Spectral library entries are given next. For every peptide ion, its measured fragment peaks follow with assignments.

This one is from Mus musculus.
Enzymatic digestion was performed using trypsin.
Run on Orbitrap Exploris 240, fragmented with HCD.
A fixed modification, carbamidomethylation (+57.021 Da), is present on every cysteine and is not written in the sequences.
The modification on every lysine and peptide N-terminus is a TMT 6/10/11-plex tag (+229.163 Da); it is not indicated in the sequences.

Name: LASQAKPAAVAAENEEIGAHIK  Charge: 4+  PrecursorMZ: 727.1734
110.071, 59 = immonium H
120.081, 5
136.076, 8
158.092, 2
173.149, 3
175.119, 9
223.155, 4
230.170, 22 = intact tag
251.150, 4
301.207, 2
313.713, 3 = y3^2+
315.259, 2 = a1
343.255, 3 = b1
376.276, 14 = y1
432.229, 3
473.328, 2 = a3
488.287, 4
489.359, 7 = y2
529.342, 6 = b6^2+
540.301, 3
544.827, 3
563.339, 3
601.842, 10
602.341, 100
609.382, 5
613.389, 3 = b8^2+
626.418, 3 = y3
644.886, 4
648.907, 4 = b9^2+
658.388, 2
658.883, 27
666.315, 3
677.364, 5
685.480, 4
689.397, 4
698.437, 5 = b10^2+
705.418, 3
712.907, 2
713.415, 19
733.957, 5 = b11^2+
753.418, 4
754.478, 6 = y5
757.370, 2
769.476, 4 = b12^2+
778.392, 3
787.459, 2
810.465, 2
833.998, 6 = b13^2+
866.508, 2
867.007, 3
887.529, 2
913.534, 4
918.475, 5
955.540, 2 = b15^2+
1011.563, 3
1012.036, 2
1018.599, 2
1020.060, 3 = b16^2+
1202.709, 2
1203.676, 17
1294.715, 3
1295.721, 4
1298.732, 3
1316.761, 8
Assignment confidence: secure, 99%